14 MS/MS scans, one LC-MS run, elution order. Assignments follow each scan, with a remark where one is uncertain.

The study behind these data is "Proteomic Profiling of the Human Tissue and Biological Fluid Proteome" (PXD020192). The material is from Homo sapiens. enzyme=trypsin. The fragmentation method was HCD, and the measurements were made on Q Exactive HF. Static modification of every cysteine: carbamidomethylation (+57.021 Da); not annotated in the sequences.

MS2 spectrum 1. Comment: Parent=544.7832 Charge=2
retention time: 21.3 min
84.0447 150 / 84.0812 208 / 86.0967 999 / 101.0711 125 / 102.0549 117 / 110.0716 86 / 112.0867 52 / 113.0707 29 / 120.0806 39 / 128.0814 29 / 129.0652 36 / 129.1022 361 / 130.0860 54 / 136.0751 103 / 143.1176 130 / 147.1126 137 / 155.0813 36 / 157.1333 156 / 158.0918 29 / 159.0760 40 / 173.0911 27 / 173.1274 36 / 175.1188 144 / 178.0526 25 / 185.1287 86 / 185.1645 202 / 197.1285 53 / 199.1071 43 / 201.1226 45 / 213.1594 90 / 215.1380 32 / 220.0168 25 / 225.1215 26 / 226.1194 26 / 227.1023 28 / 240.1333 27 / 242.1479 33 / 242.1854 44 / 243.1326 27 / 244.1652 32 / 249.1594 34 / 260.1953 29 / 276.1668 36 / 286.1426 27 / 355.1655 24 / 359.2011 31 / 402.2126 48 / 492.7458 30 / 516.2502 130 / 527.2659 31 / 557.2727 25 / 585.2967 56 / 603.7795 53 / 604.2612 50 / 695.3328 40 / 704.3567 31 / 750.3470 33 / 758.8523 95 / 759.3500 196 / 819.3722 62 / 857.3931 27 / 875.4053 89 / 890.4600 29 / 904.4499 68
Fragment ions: 84.0447 is immonium E-H2O, 84.0812 is immonium K-NH3, 86.0967 is immonium L/I, 101.0711 is immonium Q, 102.0549 is immonium E, 129.1022 is y(1)-H2O, 130.0860 is y(1)-NH3, 147.1126 is y(1), 157.1333 is a(2), 185.1287 is b(2), 704.3567 is y(6), 904.4499 is y(8)
Assignment: ALAEDQINSK (confidence 0.45)

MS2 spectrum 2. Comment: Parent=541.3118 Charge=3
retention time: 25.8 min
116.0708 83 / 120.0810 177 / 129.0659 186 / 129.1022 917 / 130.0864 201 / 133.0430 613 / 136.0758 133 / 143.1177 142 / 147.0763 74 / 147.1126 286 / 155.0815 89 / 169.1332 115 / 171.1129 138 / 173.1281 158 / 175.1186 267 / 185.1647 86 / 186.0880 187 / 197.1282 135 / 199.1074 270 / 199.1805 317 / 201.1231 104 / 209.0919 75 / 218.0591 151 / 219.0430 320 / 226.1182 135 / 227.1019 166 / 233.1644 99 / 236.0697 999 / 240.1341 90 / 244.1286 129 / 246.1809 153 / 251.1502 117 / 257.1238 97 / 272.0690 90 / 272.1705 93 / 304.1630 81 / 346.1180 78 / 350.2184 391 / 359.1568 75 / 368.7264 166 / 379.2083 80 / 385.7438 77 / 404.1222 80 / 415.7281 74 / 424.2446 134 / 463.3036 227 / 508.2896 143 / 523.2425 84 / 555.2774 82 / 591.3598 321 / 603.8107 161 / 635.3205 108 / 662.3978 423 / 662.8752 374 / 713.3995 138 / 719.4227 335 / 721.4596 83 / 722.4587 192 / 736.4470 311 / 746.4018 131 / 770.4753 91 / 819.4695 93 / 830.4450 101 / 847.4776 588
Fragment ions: 129.1022 is y(1)-H2O, 130.0864 is y(1)-NH3, 147.1126 is y(1), 169.1332 is a(2), 197.1282 is b(2), 246.1809 is y(2), 385.7438 is y(7)++, 508.2896 is y(14)+++, 662.8752 is y(12)++, 713.3995 is y(13)++, 770.4753 is y(7)
Assignment: VPTPEKEAPAKVEVK (confidence 0.90)
Elemental formula: C73H124N18O23; Explained intensity: 21%; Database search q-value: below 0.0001

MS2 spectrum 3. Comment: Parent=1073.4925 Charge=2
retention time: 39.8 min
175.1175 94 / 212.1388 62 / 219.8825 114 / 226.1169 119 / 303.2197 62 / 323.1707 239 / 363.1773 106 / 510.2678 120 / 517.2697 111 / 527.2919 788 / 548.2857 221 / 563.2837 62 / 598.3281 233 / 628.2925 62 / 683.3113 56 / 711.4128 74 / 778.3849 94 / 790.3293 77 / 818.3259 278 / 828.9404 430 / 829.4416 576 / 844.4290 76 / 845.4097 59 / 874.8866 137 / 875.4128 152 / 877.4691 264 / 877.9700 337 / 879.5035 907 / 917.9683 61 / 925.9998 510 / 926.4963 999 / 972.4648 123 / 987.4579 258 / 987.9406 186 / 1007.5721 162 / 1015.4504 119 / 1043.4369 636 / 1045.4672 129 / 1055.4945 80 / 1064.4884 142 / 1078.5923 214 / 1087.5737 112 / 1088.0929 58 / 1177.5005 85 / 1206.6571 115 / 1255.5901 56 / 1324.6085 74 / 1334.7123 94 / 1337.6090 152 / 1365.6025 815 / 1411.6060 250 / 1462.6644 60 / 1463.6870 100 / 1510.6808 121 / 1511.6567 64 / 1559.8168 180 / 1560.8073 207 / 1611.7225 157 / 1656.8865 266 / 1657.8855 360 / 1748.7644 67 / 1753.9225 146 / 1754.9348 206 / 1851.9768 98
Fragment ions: 175.1175 is y(1), 563.2837 is y(5), 874.8866 is y(15)++, 987.4579 is y(17)++, 1064.4884 is prec-H2O++, 1177.5005 is y(10), 1411.6060 is y(12), 1510.6808 is y(13), 1611.7225 is y(14), 1748.7644 is y(15)
Assignment: ATPQHTVSFTCESHGFSPR (confidence 0.90)
Elemental formula: C92H136N28O30S; Explained intensity: 10%; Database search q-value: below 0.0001
Another precursor seems to contribute: YSEATEHPGAPPQPPPPQQQAQPALAPPSAR, 3+, precursor 1072.54. Ions: 527.2919 is y(5), 598.3281 is y(6), 711.4128 is y(7), 818.3259 is b(7), 879.5035 is y(9), 1043.4369 is b(10), 1078.5923 is y(11), 1206.6571 is y(12), 1334.7123 is y(13), 1365.6025 is b(13), 1559.8168 is y(15), 1753.9225 is y(17)

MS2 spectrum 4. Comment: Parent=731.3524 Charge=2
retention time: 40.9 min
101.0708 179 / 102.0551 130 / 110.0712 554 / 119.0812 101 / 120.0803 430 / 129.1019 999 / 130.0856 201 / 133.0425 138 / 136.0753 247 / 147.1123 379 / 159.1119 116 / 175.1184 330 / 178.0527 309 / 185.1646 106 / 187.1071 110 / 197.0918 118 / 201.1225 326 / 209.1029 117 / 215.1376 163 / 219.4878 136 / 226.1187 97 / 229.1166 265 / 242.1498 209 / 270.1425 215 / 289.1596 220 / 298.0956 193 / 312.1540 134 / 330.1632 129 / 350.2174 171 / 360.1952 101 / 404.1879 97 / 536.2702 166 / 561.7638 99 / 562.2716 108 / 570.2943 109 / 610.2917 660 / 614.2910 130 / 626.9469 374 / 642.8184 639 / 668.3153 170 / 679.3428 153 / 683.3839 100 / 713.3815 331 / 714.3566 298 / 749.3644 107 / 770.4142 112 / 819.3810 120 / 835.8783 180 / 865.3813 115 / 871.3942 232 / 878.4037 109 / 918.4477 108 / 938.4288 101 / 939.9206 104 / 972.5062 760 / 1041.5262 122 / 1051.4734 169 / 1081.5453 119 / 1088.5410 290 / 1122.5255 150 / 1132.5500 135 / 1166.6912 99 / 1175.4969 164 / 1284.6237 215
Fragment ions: 102.0551 is immonium E, 133.0425 is immonium C(cam), 175.1184 is y(1), 201.1225 is a(2), 229.1166 is b(2), 312.1540 is b(3)-H2O, 330.1632 is b(3), 972.5062 is y(10), 1132.5500 is y(11)
Assignment: DLTCPTGASAELAR (confidence 0.90)
Elemental formula: C59H100N18O23S; Explained intensity: 17%; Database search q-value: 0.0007

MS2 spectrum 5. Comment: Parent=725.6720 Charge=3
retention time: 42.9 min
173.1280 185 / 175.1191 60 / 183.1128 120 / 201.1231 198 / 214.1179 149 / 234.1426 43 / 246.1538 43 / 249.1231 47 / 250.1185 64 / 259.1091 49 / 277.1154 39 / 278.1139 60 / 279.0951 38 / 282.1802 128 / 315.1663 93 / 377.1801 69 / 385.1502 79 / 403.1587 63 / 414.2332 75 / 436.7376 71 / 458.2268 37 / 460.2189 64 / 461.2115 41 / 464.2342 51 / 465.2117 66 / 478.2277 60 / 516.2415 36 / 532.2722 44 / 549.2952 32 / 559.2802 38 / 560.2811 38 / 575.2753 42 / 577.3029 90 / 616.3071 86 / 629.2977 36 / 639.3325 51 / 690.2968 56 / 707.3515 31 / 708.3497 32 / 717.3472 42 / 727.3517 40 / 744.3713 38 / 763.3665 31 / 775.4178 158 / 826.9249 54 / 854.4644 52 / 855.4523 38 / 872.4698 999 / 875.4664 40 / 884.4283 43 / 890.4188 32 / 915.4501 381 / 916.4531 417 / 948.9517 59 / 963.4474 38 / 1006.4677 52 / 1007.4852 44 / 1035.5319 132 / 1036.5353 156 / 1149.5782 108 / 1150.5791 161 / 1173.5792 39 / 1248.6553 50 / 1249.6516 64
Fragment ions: 175.1191 is y(1), 246.1538 is y(2), 279.0951 is b(2), 575.2753 is y(5), 690.2968 is y(6), 727.3517 is y(12)++, 826.9249 is y(14)++, 884.4283 is y(15)++, 890.4188 is y(8), 948.9517 is y(16)++, 1006.4677 is y(17)++
Assignment: YDEDAKRPYFTVDEAEAR (confidence 0.90)
Elemental formula: C95H139N25O34; Explained intensity: 9%; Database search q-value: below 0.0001

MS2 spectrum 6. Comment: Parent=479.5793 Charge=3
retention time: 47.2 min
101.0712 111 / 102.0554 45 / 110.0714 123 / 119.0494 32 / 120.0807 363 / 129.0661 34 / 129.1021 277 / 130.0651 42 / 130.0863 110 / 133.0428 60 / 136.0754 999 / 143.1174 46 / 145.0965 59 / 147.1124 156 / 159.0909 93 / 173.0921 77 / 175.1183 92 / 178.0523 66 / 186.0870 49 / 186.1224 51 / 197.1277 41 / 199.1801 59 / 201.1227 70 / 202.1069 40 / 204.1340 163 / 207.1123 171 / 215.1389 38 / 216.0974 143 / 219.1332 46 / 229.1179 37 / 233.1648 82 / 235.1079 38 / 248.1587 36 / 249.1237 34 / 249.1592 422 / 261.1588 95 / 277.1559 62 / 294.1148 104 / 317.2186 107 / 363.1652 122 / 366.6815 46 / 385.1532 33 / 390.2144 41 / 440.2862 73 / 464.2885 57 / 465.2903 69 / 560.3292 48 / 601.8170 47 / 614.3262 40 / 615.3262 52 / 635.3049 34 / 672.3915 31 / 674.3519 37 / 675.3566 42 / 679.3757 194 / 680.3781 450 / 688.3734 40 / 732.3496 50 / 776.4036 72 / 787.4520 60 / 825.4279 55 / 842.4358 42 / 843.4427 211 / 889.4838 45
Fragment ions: 101.0712 is immonium Q, 136.0754 is immonium Y, 159.0909 is immonium W, 175.1183 is y(1), 207.1123 is a(2), 235.1079 is b(2), 560.3292 is y(4), 601.8170 is y(10)++, 675.3566 is y(5), 776.4036 is y(6), 889.4838 is y(7)
Assignment: AYGQQLTDWAKR (confidence 0.98)
Elemental formula: C64H97N19O19; Explained intensity: 26%; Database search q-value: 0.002
Another precursor seems to contribute: LYSQFLGK, 2+, precursor 478.27. Ions: 147.1124 is y(1), 204.1340 is y(2), 277.1559 is b(2), 317.2186 is y(3), 464.2885 is y(4), 679.3757 is y(6), 842.4358 is y(7)

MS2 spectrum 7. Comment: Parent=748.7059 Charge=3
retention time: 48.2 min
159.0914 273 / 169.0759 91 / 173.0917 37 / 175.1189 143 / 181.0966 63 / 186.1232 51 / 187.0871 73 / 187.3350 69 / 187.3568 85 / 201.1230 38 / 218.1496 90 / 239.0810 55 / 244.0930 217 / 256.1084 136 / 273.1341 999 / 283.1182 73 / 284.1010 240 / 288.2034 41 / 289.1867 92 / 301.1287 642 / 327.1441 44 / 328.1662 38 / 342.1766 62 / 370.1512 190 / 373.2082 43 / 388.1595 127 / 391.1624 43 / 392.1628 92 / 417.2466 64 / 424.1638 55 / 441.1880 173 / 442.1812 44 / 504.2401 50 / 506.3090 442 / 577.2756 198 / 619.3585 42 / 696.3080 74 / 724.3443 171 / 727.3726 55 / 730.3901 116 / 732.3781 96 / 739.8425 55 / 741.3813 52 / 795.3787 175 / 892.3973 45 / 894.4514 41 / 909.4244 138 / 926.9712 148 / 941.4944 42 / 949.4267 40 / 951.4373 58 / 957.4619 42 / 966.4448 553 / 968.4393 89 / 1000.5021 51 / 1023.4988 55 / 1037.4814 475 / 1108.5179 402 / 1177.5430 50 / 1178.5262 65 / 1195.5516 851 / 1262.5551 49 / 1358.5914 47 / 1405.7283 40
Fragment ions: 181.0966 is b(2)-CH4SO, 201.1230 is y(2)-NH3, 218.1496 is y(2), 289.1867 is y(3), 328.1662 is b(3)-CH4SO, 392.1628 is b(3), 727.3726 is prec-CH4SO+++, 926.9712 is y(18)++, 949.4267 is b(9)-H2O, 1000.5021 is y(19)++
Assignment: M[Oxidation]PFPVNHGASSEDTLLKDAAK (confidence 0.90)
Elemental formula: C97H154N26O33S; Explained intensity: 8%; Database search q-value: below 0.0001

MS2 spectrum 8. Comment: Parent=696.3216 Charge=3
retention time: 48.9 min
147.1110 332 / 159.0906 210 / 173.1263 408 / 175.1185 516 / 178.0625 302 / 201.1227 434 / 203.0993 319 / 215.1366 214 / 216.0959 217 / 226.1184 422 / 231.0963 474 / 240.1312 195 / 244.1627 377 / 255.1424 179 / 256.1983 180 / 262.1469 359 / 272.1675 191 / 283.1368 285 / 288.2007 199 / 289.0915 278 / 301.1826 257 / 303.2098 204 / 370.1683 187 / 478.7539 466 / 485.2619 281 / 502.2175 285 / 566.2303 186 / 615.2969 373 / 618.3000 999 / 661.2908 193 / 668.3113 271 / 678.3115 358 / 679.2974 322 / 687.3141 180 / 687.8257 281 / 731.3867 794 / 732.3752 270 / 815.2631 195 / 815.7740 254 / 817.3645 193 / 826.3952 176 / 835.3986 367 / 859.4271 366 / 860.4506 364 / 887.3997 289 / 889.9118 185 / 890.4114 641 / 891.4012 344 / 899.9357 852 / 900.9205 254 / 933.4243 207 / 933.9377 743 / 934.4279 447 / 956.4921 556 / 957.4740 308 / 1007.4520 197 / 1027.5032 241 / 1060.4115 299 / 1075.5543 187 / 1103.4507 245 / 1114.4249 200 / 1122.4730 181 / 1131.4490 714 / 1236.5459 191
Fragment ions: 159.0906 is immonium W, 175.1185 is y(1), 255.1424 is y(2)-NH3, 272.1675 is y(2), 289.0915 is b(2), 478.7539 is y(8)++, 566.2303 is b(9)++, 618.3000 is y(5), 731.3867 is y(6), 826.3952 is y(14)-H2O++, 835.3986 is y(14)++, 859.4271 is y(7), 891.4012 is y(15)-NH3++, 899.9357 is y(15)++, 956.4921 is y(8), 1060.4115 is b(8), 1114.4249 is b(9)-NH3, 1131.4490 is b(9)
Assignment: CQENGRWEAPQISCVPR (confidence 0.99)
Elemental formula: C86H135N29O28S2; Explained intensity: 36%; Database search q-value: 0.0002

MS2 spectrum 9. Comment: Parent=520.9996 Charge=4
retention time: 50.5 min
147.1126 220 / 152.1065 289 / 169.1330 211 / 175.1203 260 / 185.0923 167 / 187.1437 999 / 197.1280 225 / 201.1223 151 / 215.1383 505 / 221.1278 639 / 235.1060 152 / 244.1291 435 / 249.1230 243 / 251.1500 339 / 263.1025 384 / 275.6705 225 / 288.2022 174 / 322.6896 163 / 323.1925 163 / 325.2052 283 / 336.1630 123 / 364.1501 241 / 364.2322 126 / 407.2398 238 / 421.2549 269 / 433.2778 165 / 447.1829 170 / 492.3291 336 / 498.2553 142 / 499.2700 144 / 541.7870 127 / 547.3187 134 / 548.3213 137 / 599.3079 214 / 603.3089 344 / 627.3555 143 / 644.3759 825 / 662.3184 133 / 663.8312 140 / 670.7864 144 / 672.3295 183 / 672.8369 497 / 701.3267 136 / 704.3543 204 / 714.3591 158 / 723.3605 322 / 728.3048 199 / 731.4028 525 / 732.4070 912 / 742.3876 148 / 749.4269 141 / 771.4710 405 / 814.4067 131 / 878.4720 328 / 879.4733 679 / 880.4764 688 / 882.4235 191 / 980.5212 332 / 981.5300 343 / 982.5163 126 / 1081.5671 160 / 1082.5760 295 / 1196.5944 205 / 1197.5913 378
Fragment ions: 175.1203 is y(1), 670.7864 is y(10)++, 672.3295 is y(5), 728.3048 is y(11)++
Assignment: QIISALDFCHSHSICHR (confidence 0.90)
Elemental formula: C88H137N29O26S2; Explained intensity: 4%; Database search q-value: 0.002
Another precursor seems to contribute: LTFDTTFSPNTGKK, 3+, precursor 519.60. Ions: 147.1126 is y(1), 215.1383 is b(2), 433.2778 is y(4), 547.3187 is y(5), 644.3759 is y(6), 731.4028 is y(7), 878.4720 is y(8)

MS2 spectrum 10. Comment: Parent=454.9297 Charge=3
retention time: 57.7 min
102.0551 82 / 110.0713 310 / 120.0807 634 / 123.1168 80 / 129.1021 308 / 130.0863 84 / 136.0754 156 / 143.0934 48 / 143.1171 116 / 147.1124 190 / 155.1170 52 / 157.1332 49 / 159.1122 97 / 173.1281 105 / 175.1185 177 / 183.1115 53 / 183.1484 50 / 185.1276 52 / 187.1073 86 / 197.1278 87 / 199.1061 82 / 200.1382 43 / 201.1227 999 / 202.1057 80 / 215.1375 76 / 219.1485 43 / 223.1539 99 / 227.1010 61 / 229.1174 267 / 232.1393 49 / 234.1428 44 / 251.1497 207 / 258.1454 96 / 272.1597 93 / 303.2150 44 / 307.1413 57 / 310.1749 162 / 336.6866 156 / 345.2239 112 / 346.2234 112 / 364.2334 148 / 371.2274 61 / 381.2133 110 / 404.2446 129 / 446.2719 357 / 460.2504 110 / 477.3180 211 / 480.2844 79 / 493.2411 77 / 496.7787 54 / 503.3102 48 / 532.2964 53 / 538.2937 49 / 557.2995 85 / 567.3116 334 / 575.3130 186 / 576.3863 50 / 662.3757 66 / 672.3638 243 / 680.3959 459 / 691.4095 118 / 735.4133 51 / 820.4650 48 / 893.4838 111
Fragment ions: 120.0807 is immonium F, 159.1122 is a(2), 175.1185 is y(1), 187.1073 is b(2), 345.2239 is y(3), 371.2274 is b(4), 460.2504 is y(4), 496.7787 is y(9)++, 532.2964 is y(10)++, 538.2937 is b(11)++, 735.4133 is y(6), 893.4838 is y(8)
Assignment: VSLAVSAFKDGLR (confidence 0.99)
Elemental formula: C61H103N17O18; Explained intensity: 18%; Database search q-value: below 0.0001
Another precursor seems to contribute: HLLLVDPEGTIR, 3+, precursor 454.93. Ions: 251.1497 is b(2), 364.2334 is b(3), 446.2719 is y(4), 477.3180 is b(4), 575.3130 is y(5), 576.3863 is b(5), 672.3638 is y(6), 691.4095 is b(6)

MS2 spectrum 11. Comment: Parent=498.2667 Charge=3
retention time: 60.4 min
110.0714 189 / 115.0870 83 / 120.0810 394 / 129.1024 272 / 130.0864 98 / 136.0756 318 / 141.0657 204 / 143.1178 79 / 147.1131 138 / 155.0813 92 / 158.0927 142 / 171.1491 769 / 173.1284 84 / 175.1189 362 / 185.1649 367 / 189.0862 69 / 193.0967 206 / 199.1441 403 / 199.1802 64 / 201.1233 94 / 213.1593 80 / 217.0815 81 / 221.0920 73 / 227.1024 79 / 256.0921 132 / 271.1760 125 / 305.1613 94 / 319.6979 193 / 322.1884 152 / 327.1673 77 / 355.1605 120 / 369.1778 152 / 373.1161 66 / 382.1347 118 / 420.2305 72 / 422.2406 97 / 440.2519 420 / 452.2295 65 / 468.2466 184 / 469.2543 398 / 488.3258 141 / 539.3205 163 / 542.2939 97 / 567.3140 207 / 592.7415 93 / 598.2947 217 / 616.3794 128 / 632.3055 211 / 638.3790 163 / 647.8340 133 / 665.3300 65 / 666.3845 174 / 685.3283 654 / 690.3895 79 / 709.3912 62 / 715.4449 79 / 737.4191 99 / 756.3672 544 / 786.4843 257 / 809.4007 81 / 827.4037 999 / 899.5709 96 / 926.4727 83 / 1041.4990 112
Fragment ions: 110.0714 is immonium H, 120.0810 is immonium F, 129.1024 is y(1)-H2O, 130.0864 is y(1)-NH3, 136.0756 is immonium Y, 147.1131 is y(1), 171.1491 is a(2), 199.1441 is b(2), 647.8340 is y(10)++, 665.3300 is b(11)-NH3++
Assignment: VVLDHFEKQYSK (confidence 0.45)

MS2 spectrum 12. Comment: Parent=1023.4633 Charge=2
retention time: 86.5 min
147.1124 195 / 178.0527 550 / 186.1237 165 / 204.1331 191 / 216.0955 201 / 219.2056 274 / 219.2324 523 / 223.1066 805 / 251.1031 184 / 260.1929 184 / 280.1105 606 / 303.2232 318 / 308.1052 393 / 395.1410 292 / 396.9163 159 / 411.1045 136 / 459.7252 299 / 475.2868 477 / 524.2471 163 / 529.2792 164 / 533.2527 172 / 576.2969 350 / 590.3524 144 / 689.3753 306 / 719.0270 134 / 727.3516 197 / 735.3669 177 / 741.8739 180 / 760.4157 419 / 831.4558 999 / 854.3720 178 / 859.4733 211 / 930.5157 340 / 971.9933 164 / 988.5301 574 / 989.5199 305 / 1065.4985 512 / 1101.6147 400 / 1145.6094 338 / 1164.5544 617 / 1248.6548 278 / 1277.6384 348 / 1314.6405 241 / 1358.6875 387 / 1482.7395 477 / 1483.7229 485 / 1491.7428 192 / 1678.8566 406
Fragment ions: 147.1124 is y(1), 186.1237 is y(2)-H2O, 204.1331 is y(2), 280.1105 is a(2), 308.1052 is b(2), 395.1410 is b(3), 475.2868 is y(5), 859.4733 is y(9), 988.5301 is y(10), 1101.6147 is y(11), 1491.7428 is y(14)
Assignment: CFSCDQFIEGEVVSALGK (confidence 0.90)
Elemental formula: C88H136N22O30S2; Explained intensity: 23%; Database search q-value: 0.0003

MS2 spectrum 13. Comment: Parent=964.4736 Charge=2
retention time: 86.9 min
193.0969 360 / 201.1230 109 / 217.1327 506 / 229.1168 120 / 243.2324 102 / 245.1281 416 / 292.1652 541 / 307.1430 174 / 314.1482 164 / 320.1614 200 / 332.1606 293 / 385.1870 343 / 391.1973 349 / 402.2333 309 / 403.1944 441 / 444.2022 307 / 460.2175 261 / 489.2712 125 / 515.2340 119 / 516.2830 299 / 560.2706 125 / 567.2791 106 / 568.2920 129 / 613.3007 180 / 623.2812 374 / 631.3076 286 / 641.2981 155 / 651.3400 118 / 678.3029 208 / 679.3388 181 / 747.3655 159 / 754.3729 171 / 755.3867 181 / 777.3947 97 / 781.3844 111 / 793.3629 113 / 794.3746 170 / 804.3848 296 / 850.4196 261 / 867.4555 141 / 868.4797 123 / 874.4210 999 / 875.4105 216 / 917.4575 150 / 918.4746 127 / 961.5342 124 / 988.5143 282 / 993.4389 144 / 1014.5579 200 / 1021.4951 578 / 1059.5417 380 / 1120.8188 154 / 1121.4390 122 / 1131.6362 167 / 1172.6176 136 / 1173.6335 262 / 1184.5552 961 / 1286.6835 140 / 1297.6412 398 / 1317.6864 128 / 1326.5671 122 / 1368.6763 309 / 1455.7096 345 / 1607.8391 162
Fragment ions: 201.1230 is a(2), 229.1168 is b(2), 307.1430 is y(2), 314.1482 is int PFS-H2O, 332.1606 is int PFS, 403.1944 is int PFSA, 444.2022 is y(3), 515.2340 is y(4), 516.2830 is int PFSAI, 560.2706 is b(5), 613.3007 is b(6)-H2O, 631.3076 is b(6), 678.3029 is y(5), 850.4196 is y(14)++, 874.4210 is y(7), 1021.4951 is y(8), 1184.5552 is y(9), 1297.6412 is y(10), 1368.6763 is y(11), 1455.7096 is y(12)
Assignment: DIPFSAIYFPVYAHCK (confidence 0.99)
Elemental formula: C93H130N20O23S; Explained intensity: 42%; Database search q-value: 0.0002

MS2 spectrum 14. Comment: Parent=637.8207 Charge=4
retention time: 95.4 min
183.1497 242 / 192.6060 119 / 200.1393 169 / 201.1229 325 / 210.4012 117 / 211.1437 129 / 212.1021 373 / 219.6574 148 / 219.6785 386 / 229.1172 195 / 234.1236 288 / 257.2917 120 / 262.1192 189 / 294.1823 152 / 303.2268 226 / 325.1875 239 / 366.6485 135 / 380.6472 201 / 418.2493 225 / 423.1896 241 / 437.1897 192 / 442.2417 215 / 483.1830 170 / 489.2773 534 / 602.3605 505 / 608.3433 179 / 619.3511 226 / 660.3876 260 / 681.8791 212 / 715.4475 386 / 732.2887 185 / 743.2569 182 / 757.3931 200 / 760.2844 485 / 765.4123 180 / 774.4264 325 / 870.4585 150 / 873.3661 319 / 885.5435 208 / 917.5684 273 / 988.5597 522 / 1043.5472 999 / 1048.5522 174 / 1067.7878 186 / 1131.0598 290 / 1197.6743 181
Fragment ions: 201.1229 is y(4)-NH3++, 380.6472 is b(6)++, 437.1897 is b(7)++, 483.1830 is b(4), 608.3433 is y(11)++, 660.3876 is y(6), 681.8791 is y(12)++, 732.2887 is a(6), 743.2569 is b(6)-NH3, 760.2844 is b(6), 765.4123 is y(14)-H2O++, 774.4264 is y(14)++, 873.3661 is b(7), 988.5597 is y(9), 1197.6743 is y(11)-H2O
Assignment: CNAHYNLQNAFNLAEKELGLTK (confidence 0.90)
Elemental formula: C111H174N32O35S; Explained intensity: 33%; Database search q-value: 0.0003